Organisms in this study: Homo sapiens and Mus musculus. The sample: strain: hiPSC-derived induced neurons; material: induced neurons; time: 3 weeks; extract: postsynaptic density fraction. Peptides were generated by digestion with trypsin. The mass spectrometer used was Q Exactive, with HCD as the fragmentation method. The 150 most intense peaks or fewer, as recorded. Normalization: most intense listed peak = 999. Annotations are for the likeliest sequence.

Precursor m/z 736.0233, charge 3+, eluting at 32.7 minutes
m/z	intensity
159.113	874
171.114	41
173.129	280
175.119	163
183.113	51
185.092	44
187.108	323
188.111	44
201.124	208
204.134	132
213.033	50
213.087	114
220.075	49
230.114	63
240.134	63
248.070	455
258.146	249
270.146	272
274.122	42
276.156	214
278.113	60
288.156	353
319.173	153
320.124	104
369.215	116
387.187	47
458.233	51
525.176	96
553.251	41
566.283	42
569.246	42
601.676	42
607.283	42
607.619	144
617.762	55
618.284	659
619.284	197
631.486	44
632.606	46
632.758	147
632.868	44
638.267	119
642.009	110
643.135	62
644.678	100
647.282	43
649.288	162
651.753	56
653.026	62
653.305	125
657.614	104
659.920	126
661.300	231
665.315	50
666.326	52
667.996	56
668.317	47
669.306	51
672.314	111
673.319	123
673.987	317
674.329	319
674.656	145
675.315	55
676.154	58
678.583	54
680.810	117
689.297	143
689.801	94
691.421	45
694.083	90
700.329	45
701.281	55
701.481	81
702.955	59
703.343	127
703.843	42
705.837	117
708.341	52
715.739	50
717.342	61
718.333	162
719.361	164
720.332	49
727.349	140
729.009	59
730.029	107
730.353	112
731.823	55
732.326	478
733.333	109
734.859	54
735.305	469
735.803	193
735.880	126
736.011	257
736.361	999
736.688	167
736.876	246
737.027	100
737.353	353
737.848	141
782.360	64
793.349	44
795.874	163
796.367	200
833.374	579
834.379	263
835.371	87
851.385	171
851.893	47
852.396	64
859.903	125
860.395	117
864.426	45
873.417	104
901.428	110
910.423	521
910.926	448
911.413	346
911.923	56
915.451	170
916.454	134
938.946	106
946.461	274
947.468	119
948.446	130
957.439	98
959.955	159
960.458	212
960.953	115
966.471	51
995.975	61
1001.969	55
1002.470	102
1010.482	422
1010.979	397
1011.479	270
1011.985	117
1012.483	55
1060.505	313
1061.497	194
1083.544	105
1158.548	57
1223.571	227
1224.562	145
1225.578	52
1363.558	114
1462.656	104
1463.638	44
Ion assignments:
| m/z | ion |
|---|---|
| 159.113 | a2 |
| 910.423 | y14(2+) |
| 910.926 | y14(2+) 13C |
| 1010.482 | y16(2+) |
| 1010.979 | y16(2+) 13C |
| 288.156 | b3 |
| 911.413 | y7 |
| 187.108 | b2 |
| 673.987 | y16(3+) |
| 270.146 | b3-H2O |
| 1011.479 | y16(2+) 13C2 |
| 258.146 | y2-H2O |
| 276.156 | y2 |
| 960.458 | y15(2+) 13C |
| 851.385 | y13-NH3(2+) |
| 795.874 | y12(2+) |
| 959.955 | y15(2+) |
| 653.305 | y5 |
| 859.903 | y13(2+) |
| 1011.985 | y16(2+) 13C3 |
| 369.215 | b4-H2O |
| 960.953 | y15(2+) 13C2 |
| 1363.558 | y10 |
| 730.353 | p-NH3(3+) |
| 901.428 | b15(2+) |
| 730.029 | p-H2O(3+) |
| 1462.656 | y11 |
| 1002.470 | y16-NH3(2+) 13C |
| 957.439 | b16-NH3(2+) |
| 782.360 | y6 |
| 852.396 | y13-NH3(2+) 13C2 |
| 617.762 | y9(2+) |
| 1001.969 | y16-NH3(2+) |
| 731.823 | y11(2+) |
| 851.893 | y13-NH3(2+) 13C |
| 387.187 | y3-H2O |
| 188.111 | b2 13C |
| 553.251 | y8(2+) |
Likeliest peptide: SVTVTQKVEEH[Carbamidomethyl]EETFEEK (70%) or something else (30%)
Observed mass: 2205.048 Da